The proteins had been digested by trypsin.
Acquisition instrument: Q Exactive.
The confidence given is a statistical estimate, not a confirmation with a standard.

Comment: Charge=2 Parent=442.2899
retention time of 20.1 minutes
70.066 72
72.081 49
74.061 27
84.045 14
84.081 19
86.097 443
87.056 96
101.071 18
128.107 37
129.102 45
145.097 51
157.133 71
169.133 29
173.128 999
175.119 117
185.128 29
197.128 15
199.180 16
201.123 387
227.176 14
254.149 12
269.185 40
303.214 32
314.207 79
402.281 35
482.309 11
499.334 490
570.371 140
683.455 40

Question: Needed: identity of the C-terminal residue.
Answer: Arginine, symbol R.

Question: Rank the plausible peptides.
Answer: SLLAPVKR
ID confidence: 0.99

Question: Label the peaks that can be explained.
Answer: 70.066: P immonium, 72.081: V immonium, 84.081: K-NH3 immonium, 86.097: L/I immonium, 157.133: LA-CO internal, 169.133: PV-CO internal, 173.128: a2+, 175.119: y1+, 185.128: LA internal, 197.128: PV internal, 199.180: LL-CO internal, 201.123: b2+, 227.176: LL internal, 303.214: y2+, 314.207: b3+, 402.281: y3+, 482.309: y4-NH3+, 499.334: y4+, 570.371: y5+, 683.455: y6+

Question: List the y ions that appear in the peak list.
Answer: y1, y2, y3, y4, y5 and y6.